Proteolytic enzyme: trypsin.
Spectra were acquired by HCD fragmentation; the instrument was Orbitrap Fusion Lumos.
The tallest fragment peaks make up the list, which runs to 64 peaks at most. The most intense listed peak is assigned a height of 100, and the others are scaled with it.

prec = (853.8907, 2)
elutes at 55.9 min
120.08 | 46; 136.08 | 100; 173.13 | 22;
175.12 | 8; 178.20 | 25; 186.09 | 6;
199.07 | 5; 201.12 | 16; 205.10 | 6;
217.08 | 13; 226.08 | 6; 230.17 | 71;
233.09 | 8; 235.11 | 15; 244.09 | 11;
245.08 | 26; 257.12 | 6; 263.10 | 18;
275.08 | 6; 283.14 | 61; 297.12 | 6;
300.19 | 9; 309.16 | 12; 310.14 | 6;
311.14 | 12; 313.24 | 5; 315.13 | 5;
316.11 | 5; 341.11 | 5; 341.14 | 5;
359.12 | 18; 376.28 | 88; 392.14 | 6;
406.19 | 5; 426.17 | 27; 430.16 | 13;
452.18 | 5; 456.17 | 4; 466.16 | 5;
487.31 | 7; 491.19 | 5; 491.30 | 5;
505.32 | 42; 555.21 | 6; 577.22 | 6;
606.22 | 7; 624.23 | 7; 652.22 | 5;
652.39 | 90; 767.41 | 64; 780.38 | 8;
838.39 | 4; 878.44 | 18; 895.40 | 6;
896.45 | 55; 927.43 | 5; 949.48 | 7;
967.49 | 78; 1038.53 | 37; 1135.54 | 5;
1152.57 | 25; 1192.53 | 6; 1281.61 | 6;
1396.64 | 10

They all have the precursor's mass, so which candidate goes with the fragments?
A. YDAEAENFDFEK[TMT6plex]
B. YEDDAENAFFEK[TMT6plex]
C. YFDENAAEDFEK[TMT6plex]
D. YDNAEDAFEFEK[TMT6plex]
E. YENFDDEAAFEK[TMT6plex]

Answer: C

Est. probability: 99%
Ions assigned: [(376.28, "y1"), (505.32, "y2"), (652.39, "y3"), (767.41, "y4"), (896.45, "y5"), (967.49, "y6"), (1038.53, "y7"), (1152.57, "y8"), (1281.61, "y9"), (1396.64, "y10"), (311.14, "b2"), (426.17, "b3"), (555.21, "b4"), (487.31, "y2-H2O"), (878.44, "y5-H2O"), (949.48, "y6-H2O"), (1135.54, "y8-NH3"), (652.22, "b5-NH3"), (283.14, "a2"), (186.09, "internal NA"), (217.08, "internal DE-CO"), (226.08, "internal EN-H2O"), (235.11, "internal FD-CO"), (244.09, "internal EN"), (245.08, "internal DE"), (257.12, "internal NAA"), (263.10, "internal FD"), (297.12, "internal ENA-H2O"), (315.13, "internal ENA"), (316.11, "internal AED"), (341.11, "internal DEN-H2O"), (359.12, "internal DEN"), (392.14, "internal FDE"), (430.16, "internal DENA"), (120.08, "imm. F"), (136.08, "imm. Y"), (230.17, "whole tag")]